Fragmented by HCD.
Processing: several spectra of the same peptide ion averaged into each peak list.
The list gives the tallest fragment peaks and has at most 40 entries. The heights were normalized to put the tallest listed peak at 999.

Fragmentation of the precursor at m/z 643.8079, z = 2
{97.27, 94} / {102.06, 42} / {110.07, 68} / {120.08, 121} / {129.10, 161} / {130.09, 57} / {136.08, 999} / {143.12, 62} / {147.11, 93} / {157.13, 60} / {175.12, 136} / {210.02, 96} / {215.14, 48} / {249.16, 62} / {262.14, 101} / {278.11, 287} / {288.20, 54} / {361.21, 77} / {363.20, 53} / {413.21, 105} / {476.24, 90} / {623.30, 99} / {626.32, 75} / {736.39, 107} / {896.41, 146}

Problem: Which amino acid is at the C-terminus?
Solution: Lysine (K)

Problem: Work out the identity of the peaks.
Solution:
120.08,Imm-F
129.10,y1-H2O
130.09,y1-NH3
136.08,Imm-Y
147.11,y1
262.14,y2
278.11,b3
361.21,y3
476.24,y4
623.30,y5
736.39,y6
896.41,y7

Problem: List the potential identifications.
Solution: GGYLC[Carbamidomethyl]LFDVDK, confident, 99%

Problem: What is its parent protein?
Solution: Probable diguanylate cyclase DgcI (dgcI, P75801), residues 320 to 330.

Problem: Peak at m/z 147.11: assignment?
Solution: The m/z 147.11 peak is y1, meaning the last residue (K), charge 1+.

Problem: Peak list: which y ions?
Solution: y1, y2, y3, y4, y5, y6 and y7.

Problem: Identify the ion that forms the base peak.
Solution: The peak at m/z 136.08 is assigned to Imm-Y, which represents the immonium ion of tyrosine.